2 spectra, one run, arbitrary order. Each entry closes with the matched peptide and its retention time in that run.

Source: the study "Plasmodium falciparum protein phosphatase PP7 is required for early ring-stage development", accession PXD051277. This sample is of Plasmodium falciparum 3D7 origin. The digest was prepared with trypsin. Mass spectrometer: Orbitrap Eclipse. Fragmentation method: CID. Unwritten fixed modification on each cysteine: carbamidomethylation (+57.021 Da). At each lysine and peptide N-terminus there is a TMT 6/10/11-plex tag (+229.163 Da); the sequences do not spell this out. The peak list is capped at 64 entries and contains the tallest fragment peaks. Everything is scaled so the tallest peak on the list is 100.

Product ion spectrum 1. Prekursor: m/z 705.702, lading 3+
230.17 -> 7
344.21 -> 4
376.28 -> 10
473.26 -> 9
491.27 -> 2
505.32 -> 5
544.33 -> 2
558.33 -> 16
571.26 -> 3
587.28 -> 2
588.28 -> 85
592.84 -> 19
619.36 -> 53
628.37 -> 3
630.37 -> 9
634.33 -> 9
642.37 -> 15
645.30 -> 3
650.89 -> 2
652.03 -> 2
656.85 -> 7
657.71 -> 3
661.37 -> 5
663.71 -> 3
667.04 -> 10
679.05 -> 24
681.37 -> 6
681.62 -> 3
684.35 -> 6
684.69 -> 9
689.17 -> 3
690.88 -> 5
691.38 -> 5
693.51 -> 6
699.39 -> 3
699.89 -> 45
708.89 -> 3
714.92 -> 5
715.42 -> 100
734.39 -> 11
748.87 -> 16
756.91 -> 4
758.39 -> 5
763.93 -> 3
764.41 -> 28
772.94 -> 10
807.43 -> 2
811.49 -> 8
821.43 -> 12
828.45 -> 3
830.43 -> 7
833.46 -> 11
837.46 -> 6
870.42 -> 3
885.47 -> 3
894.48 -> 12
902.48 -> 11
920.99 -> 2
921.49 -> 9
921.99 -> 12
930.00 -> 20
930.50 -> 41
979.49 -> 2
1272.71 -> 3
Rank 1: NEDGIKS[+79.9663]VDNEK
Probability: 99%
Interpreted peaks:
m/z 376.28: y1
m/z 505.32: y2
m/z 619.36: y3
m/z 734.39: y4
m/z 833.46: y5
m/z 764.41: y9++
m/z 344.21: b1
m/z 473.26: b2
m/z 588.28: b3
m/z 645.30: b4
m/z 758.39: b5
m/z 558.33: b6++
m/z 748.87: b9++
m/z 870.42: b11++
m/z 902.48: y6-H3PO4
m/z 630.37: y7-H3PO4++
m/z 715.42: y9-H3PO4++
m/z 772.94: y10-H3PO4++
m/z 837.46: y11-H3PO4++
m/z 571.26: b3-NH3
m/z 592.84: b7-H3PO4++
m/z 642.37: b8-H3PO4++
m/z 699.89: b9-H3PO4++
m/z 756.91: b10-H3PO4++
m/z 821.43: b11-H3PO4++
m/z 230.17: intact tag
Retention time: 51.5 min

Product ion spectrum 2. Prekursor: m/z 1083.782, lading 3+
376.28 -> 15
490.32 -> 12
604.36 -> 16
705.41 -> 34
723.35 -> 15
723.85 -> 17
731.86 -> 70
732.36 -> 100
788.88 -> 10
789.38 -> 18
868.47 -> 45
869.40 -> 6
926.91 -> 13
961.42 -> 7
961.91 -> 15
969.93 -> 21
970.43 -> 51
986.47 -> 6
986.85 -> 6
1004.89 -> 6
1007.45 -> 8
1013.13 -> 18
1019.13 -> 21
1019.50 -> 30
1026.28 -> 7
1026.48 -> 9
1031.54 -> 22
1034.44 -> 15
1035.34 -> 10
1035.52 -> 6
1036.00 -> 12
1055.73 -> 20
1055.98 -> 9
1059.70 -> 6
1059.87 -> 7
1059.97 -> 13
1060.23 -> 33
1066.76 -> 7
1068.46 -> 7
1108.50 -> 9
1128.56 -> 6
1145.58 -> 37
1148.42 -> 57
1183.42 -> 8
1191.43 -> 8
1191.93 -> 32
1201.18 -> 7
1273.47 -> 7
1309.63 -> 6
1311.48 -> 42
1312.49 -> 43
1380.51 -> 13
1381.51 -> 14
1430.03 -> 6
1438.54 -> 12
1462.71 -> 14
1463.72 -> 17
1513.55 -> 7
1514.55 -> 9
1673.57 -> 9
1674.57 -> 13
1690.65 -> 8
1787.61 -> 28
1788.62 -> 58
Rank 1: NNS[+79.9663]S[+79.9663]NEIYSDCNPGYNYYTNNK
Probability: 99%
Interpreted peaks:
m/z 376.28: y1
m/z 490.32: y2
m/z 604.36: y3
m/z 705.41: y4
m/z 868.47: y5
m/z 1031.54: y6
m/z 1145.58: y7
m/z 1462.71: y10
m/z 731.86: y10++
m/z 788.88: y11++
m/z 969.93: y14++
m/z 1035.34: b6
m/z 1148.42: b7
m/z 1311.48: b8
m/z 1513.55: b10
m/z 1673.57: b11
m/z 1787.61: b12
m/z 1128.56: y7-NH3
m/z 723.35: y10-NH3++
m/z 961.42: y14-NH3++
m/z 1380.51: b9-H2O
m/z 723.85: y10-NH3++ isotope
m/z 732.36: y10++ isotope
m/z 789.38: y11++ isotope
m/z 1312.49: b8 isotope
m/z 1381.51: b9-H2O isotope
m/z 1463.72: y10 isotope
m/z 1514.55: b10 isotope
m/z 1674.57: b11 isotope
m/z 1788.62: b12 isotope
Retention time: 102.7 min